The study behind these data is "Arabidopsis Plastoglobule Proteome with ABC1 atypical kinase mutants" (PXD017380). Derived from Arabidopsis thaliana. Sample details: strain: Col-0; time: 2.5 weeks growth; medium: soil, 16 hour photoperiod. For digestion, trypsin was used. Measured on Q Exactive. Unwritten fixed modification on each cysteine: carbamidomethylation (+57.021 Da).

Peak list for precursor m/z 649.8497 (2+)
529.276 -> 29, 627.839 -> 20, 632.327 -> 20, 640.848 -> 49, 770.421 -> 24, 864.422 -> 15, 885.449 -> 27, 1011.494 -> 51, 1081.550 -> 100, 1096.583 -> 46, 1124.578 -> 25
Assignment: SIGRDFSTFIR, probability 99%
Modified residues: none; Matched intensity: 90%; Cleavages seen: 5 of 10; Precursor neutral mass: 1297.685 Da; Residues the ladder does not order: S1-R4, F6-T8
Explained peaks: 1081.55 y9-NH3; 1011.49 b9; 640.85 p-H2O++; 1096.58 a10; 529.28 b5; 885.45 y7; 1124.58 b10; 770.42 y6; 864.42 b8